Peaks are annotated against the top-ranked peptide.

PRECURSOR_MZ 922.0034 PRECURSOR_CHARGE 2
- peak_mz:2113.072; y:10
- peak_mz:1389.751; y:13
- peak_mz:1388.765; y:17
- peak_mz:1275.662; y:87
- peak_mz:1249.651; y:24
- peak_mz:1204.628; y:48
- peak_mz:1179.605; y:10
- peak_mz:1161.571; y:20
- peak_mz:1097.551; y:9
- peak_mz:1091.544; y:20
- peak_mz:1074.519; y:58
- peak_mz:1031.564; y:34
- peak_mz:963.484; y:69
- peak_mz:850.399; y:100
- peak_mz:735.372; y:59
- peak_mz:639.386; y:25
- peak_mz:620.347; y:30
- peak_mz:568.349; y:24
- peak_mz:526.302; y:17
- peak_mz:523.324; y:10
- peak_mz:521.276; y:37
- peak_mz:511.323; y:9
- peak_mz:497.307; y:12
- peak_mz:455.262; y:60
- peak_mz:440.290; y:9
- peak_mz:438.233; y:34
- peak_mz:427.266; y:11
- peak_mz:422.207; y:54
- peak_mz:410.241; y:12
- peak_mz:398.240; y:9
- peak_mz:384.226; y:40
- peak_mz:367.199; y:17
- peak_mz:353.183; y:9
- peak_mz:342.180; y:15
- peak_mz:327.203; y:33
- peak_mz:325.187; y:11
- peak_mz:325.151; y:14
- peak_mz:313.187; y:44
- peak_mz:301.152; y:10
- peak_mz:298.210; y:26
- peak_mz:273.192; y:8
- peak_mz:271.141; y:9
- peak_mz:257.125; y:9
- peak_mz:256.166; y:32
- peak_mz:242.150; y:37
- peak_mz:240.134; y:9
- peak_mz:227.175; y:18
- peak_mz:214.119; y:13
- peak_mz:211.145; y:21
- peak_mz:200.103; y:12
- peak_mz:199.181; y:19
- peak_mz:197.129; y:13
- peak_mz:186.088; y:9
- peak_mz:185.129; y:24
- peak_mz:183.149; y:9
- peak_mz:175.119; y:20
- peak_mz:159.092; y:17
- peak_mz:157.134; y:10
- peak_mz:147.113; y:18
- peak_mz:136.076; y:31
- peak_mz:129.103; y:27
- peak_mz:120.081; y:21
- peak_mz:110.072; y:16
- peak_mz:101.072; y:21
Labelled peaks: 101.072: imm(Q); 129.103: y1-H2O; 147.113: y1; 157.134: internal AL-CO; 185.129: internal AL; 200.103: internal QA; 242.150: internal LQ; 256.166: b3; 313.187: internal ALQ; 367.199: b4-NH3; 384.226: b4; 422.207: y4; 427.266: a5; 438.233: b5-NH3; 455.262: b5; 521.276: y5; 568.349: b6; 620.347: y6; 639.386: b7; 735.372: y7; 850.399: y8; 963.484: y9; 1074.519: y10-NH3; 1091.544: y10; 1204.628: y11; 1275.662: y12
First choice: AALQAIALQLN[Deamidated]DVVGSMK, firm, 99%
Monoisotopic mass: 1841.9921 Da; Error: +0.1 ppm; Explained intensity: 64%; Protein: Glycerol kinase, glycosomal (GK, Q9NJP9); Position in protein: 390-407; Taxon: Trypanosoma brucei; Stretches of unproven order: A1-L3, G15-M17

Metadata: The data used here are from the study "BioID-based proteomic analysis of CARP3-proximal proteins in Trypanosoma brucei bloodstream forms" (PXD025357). The sample was taken from Trypanosoma brucei. BioID streptavidin enrichment; short SDS-PAGE single band, reduction, alkylation, in-gel trypsin digest; nanoLC C18 108 min gradient on Q Exactive, positive mode, top-12 data-dependent HCD. Sample details: material: cells; time: bloodstream form. Digestion was done with trypsin. Spectrometer: Q Exactive. Processing: isotope clusters collapsed and converted to charge 1; other peaks left as measured.